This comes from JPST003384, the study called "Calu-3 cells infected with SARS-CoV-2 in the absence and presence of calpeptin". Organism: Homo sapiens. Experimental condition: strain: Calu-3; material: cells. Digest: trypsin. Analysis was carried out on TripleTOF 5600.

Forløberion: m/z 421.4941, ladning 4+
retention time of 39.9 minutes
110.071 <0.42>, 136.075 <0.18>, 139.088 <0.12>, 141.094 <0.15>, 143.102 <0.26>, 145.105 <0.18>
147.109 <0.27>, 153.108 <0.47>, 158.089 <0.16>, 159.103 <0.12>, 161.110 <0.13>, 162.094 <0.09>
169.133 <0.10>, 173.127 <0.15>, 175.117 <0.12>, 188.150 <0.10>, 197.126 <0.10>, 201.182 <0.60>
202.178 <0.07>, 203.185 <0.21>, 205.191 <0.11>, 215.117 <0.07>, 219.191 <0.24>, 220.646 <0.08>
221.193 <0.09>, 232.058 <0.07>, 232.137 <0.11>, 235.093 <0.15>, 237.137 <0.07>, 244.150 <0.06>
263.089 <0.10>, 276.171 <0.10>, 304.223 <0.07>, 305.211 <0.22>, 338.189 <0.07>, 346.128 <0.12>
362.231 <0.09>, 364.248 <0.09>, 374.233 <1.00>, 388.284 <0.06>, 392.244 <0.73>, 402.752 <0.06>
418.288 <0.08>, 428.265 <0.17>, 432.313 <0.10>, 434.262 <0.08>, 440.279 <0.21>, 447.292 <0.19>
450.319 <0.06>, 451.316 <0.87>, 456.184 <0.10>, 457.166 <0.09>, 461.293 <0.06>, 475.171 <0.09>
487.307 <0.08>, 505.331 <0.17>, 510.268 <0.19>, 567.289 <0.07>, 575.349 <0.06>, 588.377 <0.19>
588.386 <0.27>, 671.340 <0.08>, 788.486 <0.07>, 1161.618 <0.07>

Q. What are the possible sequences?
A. (itraq8)-SIQC(mmts)LTVHK(itraq8)
Reliability: 99%
Next best: -

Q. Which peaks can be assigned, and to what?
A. {"110.071": "immonium H", "305.211": "whole tag", "364.248": "a1", "392.244": "b1", "451.316": "y1", "505.331": "b2", "588.377": "y2", "788.486": "y4", "1161.618": "y7-NH3"}

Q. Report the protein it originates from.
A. WD repeat-containing protein 1 (WDR1, O75083), residues 322 to 330.

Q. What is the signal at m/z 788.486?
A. The peak at m/z 788.486 belongs to y4, i.e. the last 4 residues (TVHK), charge 1+.

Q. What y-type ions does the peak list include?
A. y1, y2 and y4.

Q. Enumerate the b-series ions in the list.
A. b1 and b2.